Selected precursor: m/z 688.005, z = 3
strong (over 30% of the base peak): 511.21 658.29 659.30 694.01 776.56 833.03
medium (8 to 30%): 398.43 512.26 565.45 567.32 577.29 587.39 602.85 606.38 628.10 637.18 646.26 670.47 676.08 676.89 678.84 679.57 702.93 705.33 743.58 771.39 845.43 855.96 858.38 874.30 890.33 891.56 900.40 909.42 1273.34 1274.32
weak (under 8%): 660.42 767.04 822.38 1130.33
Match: YVAGSVQGQAGDASLFIQNH
ID confidence: 90%
Mods: none; Theoretical neutral mass: 2060.9916 Da; Share of listed intensity explained: 75%; Bonds covered: 10 of 19; Protein match: Fructose-bisphosphate aldolase (BEMITA_LOCUS3829, A0A9P0A1T8); Residues: 343-362; Organism: Bemisia tabaci; Peptide ends: one end was not made by the enzyme
Peak labels:
511.21  y4
658.29  y5 +F
771.39  y6 +L
858.38  y7 +S
679.57  y13(2+)
743.58  y14(2+) +Q
900.40  y18(2+)
577.29  b6
705.33  b7 +Q
890.33  b9 +GQ
567.32  b12(2+) +AGD
602.85  b13(2+) +A
646.26  b14(2+) +S
702.93  b15(2+) +L
776.56  b16(2+) +F
833.03  b17(2+) +I
670.47  y13-H2O(2+)
855.96  y17-H2O(2+)
891.56  y18-H2O(2+)
694.01  b15-H2O(2+)
512.26  y4+i
659.30  y5+i

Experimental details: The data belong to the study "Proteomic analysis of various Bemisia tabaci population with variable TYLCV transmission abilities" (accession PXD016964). Taxon: Bemisia tabaci. Adults ground in liquid nitrogen, TCA-acetone precipitation, urea solubilisation, DTT reduction, MMTS blocking, trypsin digestion, SPE desalting; nanoLC C18 on LTQ Orbitrap Velos, top-10 DDA, triplicate injections with blanks. Sample details: material: whole adult insects; medium: cotton seedlings. Digested with trypsin. The data come from LTQ Orbitrap Velos. Expect fragment mass errors of up to 0.5 m/z.